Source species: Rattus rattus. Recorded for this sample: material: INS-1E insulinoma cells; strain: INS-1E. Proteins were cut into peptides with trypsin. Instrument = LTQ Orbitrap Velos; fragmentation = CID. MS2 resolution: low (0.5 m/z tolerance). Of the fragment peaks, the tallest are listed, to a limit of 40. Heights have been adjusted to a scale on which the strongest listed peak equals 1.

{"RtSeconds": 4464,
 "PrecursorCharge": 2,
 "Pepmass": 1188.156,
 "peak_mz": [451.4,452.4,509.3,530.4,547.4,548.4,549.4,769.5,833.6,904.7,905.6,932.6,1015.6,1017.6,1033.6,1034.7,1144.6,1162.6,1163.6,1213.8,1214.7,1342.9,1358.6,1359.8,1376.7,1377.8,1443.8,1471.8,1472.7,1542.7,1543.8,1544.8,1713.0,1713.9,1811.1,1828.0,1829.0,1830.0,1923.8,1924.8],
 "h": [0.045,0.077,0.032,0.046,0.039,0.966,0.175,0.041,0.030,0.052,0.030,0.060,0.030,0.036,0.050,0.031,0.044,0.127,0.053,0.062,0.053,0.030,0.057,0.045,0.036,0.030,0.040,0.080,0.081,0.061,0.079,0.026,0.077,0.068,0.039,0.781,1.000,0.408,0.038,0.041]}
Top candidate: [iTRAQ8plex]-FGPYYTEPVIAGLDPK[iTRAQ8plex] [near certain, 99%]
Modified residues: an iTRAQ 8-plex tag on the N-terminus and an iTRAQ 8-plex tag on K16; Monoisotopic mass: 2374.3034 Da; Bonds covered: 12 of 15; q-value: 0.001
Fragment annotation:
mz,ion
451.4,y1
452.4,b1
509.3,b2
530.4,y2-H2O
548.4,y2
549.4,y2 iso1
769.5,b4
833.6,y5
904.7,y6
905.6,y6 iso1
932.6,b5
1015.6,b6-H2O
1017.6,y7
1033.6,b6
1034.7,b6 iso1
1144.6,b7-H2O
1162.6,b7
1163.6,b7 iso1
1213.8,y9
1214.7,y9 iso1
1342.9,y10
1358.6,b9
1359.8,b9 iso1
1471.8,b10
1472.7,b10 iso1
1542.7,b11
1713.0,b13
1713.9,b13 iso1
1828.0,b14
1829.0,b14 iso1